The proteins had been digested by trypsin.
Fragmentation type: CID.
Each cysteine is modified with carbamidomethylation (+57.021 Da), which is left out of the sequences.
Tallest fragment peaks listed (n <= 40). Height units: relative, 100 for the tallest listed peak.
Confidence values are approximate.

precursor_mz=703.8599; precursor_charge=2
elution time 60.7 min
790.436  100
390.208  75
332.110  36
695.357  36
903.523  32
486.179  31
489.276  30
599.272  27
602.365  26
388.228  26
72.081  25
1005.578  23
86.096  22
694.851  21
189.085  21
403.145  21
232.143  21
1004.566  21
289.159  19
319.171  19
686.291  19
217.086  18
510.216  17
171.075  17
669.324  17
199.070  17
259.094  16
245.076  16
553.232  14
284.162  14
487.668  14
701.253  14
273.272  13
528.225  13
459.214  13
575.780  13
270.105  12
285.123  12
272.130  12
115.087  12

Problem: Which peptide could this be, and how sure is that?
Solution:
- DTDATLSTLVASGR 99%

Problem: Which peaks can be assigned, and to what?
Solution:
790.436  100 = y8
390.208  75 = y4
332.110  36 = b3
695.357  36 = p-NH3²⁺
903.523  32 = y9
486.179  31 = b5-H2O
489.276  30 = y5
599.272  27 = b6-H2O
602.365  26 = y6
388.228  26 = n/a
72.081  25 = imm(V)
1005.578  23 = y10 iso1
86.096  22 = imm(L/I)
694.851  21 = p-H2O²⁺
189.085  21 = a2
403.145  21 = b4
232.143  21 = y2
1004.566  21 = y10
289.159  19 = n/a
319.171  19 = y3
686.291  19 = b7-H2O
217.086  18 = b2
510.216  17 = n/a
171.075  17 = n/a
669.324  17 = n/a
199.070  17 = b2-H2O
259.094  16 = n/a
245.076  16 = n/a
553.232  14 = n/a
284.162  14 = n/a
487.668  14 = n/a
701.253  14 = n/a
273.272  13 = n/a
528.225  13 = n/a
459.214  13 = n/a
575.780  13 = n/a
270.105  12 = n/a
285.123  12 = n/a
272.130  12 = n/a
115.087  12 = n/a